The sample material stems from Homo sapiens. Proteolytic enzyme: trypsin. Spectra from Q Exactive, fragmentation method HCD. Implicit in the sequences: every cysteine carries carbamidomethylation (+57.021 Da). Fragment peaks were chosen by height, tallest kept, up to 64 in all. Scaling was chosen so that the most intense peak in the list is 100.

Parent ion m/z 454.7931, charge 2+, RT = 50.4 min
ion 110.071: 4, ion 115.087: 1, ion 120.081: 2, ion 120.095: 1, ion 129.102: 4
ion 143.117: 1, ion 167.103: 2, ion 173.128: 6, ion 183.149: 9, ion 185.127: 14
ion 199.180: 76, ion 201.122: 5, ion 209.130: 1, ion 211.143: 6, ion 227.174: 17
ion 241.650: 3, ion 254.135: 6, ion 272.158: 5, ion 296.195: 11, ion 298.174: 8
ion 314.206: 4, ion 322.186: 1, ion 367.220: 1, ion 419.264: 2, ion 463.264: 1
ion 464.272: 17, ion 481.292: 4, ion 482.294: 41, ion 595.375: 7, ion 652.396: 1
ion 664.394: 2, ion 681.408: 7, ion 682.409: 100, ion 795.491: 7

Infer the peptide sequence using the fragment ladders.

Neutral precursor mass: 907.572 Da, from m/z 454.7931 at charge 2+.

y series (read from the C-terminus; start 19.018, water plus a proton):
y1 185.127: +166.109 = R(+10.01)
y2 272.158: +87.031 = S
y4 482.294: +210.136 = a gap that could be L/I + P
y5 595.375: +113.081 = L/I
y6 682.409: +87.034 = S
y7 795.491: +113.082 = L/I
Delta mass, final y ion to intact peptide (MH+): 113.09 = L/I

In the b series, reading runs from the N-terminus and begins at a proton (1.007):
b2 227.174: +226.167 = tentatively L/I + L/I
b3 314.206: +87.032 = S

These singly charged ions give only part of the sequence: LLSL(210.136 Da)SR[+10.0083]. L is written for L/I.

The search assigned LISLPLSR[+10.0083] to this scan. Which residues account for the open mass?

PL accounts for the 210.136 gap (calc. 210.137).
Calculated mass 907.573 Da; observed 907.572 Da.

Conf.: high
Peak assignments: 173.128 int(IS-CO); 183.149 int(LP-CO); 185.127 y1; 199.180 a2; 201.122 int(IS); 211.143 int(LP); 227.174 b2; 241.650 y4²⁺; 272.158 y2; 296.195 b3-H2O; 298.174 int(SLP); 314.206 b3; 482.294 y4; 595.375 y5; 664.394 y6-H2O; 682.409 y6; 795.491 y7